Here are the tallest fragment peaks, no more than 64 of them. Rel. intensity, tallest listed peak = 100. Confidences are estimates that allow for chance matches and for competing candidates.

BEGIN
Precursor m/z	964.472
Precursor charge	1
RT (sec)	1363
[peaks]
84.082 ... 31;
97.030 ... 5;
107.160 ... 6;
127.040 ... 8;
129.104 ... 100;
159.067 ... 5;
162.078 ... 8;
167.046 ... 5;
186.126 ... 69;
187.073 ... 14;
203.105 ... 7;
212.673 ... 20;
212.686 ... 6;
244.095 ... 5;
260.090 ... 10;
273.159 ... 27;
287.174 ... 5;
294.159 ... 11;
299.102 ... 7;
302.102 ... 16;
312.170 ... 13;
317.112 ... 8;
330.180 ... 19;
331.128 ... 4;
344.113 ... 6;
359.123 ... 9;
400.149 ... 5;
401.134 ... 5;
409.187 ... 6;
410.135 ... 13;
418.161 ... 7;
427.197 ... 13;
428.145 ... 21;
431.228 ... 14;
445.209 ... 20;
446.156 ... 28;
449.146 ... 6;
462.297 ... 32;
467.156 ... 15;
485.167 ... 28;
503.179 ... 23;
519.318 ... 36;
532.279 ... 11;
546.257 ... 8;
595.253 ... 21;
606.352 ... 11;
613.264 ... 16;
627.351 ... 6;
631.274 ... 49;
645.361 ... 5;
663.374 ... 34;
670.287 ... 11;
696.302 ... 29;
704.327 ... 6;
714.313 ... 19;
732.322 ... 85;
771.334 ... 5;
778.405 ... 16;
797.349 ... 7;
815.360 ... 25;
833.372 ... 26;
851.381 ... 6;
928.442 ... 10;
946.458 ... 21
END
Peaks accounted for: immonium K-NH3 (84.082), int(GK) (186.126), b(2) (187.073), int(TT) (203.105), int(DGS) (260.090), int(SGK) (273.159), int(GKT) (287.174), b(3) (302.102), int(DGSG) (317.112), int(GSGK) (330.180), a(4) (331.128), b(4) (359.123), a(5) (418.161), b(5)-H2O (428.145), b(5) (446.156), y(4) (462.297), b(6)-H2O (485.167), b(6) (503.179), y(5) (519.318), y(6) (606.352), b(7)-H2O (613.264), b(7) (631.274), y(7)-H2O (645.361), y(7) (663.374), a(8) (704.327), b(8)-H2O (714.313), b(8) (732.322), y(8) (778.405), b(9)-H2O (815.360), b(9) (833.372), precursor-H2O (946.458)
Ranked matches:
* GEDGSGKTTL, 0.99
Modified residues: none | Elemental formula: C38H65N11O18 | Monoisotopic mass: 963.4509 Da | Bonds covered: 8 of 9 | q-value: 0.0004 | Species: Homo sapiens | Observed mass: 963.465 Da

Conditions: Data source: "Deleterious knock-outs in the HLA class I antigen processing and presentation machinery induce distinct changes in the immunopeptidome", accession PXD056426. Material from Homo sapiens was analysed. Sample details: strain: HAP1; material: cultured cells; extract: HLA class I immunopeptides (W6/32 immunoprecipitation). No protease digestion was performed before the peptides were measured. The instrument in this experiment was Q Exactive HF; ions were fragmented by HCD.